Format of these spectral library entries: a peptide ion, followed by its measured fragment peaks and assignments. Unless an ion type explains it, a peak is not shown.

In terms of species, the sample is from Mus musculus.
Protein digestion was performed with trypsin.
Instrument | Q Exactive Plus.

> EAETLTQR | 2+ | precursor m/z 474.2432
	74.061 [12] (immonium T)
	84.045 [22] (immonium E-H2O)
	86.097 [45] (immonium L/I)
	102.055 [62] (a1)
	158.092 [5] (y1-NH3)
	173.092 [39] (a2)
	175.119 [42] (y1)
	183.076 [41] (b2-H2O)
	187.143 [19] (TL-CO internal)
	201.087 [23] (b2)
	203.102 [5] (ET-CO internal)
	213.086 [18] (ET-H2O internal)
	215.138 [7] (TL internal)
	230.113 [6] (TQ internal)
	231.097 [10] (ET internal)
	286.151 [10] (y2-NH3)
	300.677 [5] (y5-H2O++)
	303.177 [25] (y2)
	312.118 [16] (b3-H2O)
	387.195 [7] (y3-NH3)
	404.224 [100] (y3)
	413.166 [18] (b4-H2O)
	499.297 [5] (y4-H2O)
	517.308 [52] (y4)
	618.355 [56] (y5)
	729.388 [12] (y6-H2O)
	747.398 [33] (y6)
	818.432 [6] (y7)
ID confidence: 0.99

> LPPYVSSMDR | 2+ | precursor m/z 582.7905
	86.097 [100] (immonium L/I)
	104.053 [3] (immonium M)
	136.075 [19] (immonium Y)
	175.119 [24] (y1)
	183.149 [29] (a2)
	211.143 [15] (b2)
	233.128 [9] (PY-CO internal)
	261.122 [8] (PY internal)
	360.190 [3] (PYV internal)
	477.719 [14] (y8++)
	526.245 [49] (y9++)
	595.248 [13] (y5)
	694.315 [12] (y6)
	857.380 [11] (y7)
	954.430 [61] (y8)
ID confidence: 0.99

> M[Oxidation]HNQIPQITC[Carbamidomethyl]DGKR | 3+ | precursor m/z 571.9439
	172.107 [40] (y3-NH3++)
	175.119 [83] (y1)
	360.235 [50] (y3)
	527.202 [64] (b4)
	537.771 [33] (y9++)
	635.294 [34] (y5)
	640.288 [100] (b5)
	736.336 [91] (y6)
	849.422 [76] (y7)
	1074.528 [53] (y9)
ID confidence: 0.99

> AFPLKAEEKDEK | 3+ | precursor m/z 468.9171
	102.055 [4] (immonium E)
	120.081 [100] (immonium F)
	129.102 [58] (y1-H2O)
	130.086 [10] (y1-NH3)
	147.112 [17] (y1)
	183.149 [33] (PL-CO internal)
	191.117 [70] (a2)
	211.143 [12] (PL internal)
	217.081 [9] (DE-CO internal)
	219.112 [10] (b2)
	242.186 [4] (LK internal)
	245.076 [12] (DE internal)
	258.144 [18] (y2-H2O)
	276.155 [16] (y2)
	339.239 [4] (PLK internal)
	391.179 [5] (y3)
	396.215 [17] (y10+++)
	488.749 [15] (y8++)
	519.276 [4] (y4)
	545.290 [12] (y9++)
	584.809 [4] (y10-H2O++)
	593.817 [33] (y10++)
	648.311 [5] (y5)
	777.358 [7] (y6)
	830.385 [5] (y7-H2O)
	848.397 [27] (y7)
	958.479 [4] (y8-H2O)
	976.491 [21] (y8)
	1089.568 [5] (y9)
ID confidence: 0.99